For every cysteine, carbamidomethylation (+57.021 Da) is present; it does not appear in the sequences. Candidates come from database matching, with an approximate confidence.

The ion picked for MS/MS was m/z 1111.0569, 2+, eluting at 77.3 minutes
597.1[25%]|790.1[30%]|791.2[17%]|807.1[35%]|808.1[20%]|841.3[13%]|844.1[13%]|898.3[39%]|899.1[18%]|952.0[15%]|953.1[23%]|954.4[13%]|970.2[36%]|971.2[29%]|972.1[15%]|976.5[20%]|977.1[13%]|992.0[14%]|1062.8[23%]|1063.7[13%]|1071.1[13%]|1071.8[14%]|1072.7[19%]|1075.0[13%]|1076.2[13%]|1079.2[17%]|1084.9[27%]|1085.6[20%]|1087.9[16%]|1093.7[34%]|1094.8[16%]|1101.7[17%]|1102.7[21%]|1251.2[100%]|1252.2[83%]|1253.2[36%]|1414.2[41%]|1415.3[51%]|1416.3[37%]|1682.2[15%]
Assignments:
y10	1251.2
y10 M+1	1252.2
y11	1414.2
y15(2+)	898.3
b9	970.2
b8	807.1
b8-17	790.1
b6	597.1
b9-17	953.1
y17(2+)	976.5
b8 M+1	808.1
parent-18(2+)	1101.7
b8-17 M+1	791.2
y7	844.1
y14(2+)	841.3
Likeliest peptide: (fo)-QIGVNGPIYPYFQQGQLDR (35%)
Observed mass: 2220.099 Da

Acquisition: Digestion was done with trypsin. Precursors were fragmented using CID. The fragment scans are low resolution (about ±0.5 m/z).